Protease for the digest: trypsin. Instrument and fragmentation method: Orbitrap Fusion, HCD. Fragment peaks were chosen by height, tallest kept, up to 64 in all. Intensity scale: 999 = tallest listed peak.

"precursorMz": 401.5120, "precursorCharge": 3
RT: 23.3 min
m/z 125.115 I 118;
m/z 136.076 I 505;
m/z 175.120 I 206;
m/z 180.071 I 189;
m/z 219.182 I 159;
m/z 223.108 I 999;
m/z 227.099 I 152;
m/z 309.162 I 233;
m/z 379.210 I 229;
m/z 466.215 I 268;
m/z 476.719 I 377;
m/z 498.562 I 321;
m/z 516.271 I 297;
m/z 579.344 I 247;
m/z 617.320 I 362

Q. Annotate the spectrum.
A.
136.076 → immonium Y
175.120 → y1+
223.108 → a2+
309.162 → y5++
379.210 → y3+
476.719 → y8++
516.271 → y4+
617.320 → y5+

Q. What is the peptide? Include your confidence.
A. SYDGYTHFGR (99%)

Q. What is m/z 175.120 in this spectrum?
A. m/z 175.120, ion y1+, the last residue (R), charge 1+.

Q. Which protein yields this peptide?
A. N-glycosyltransferase (FEAC_09540, A0A0D8FY92), residues 14 to 23.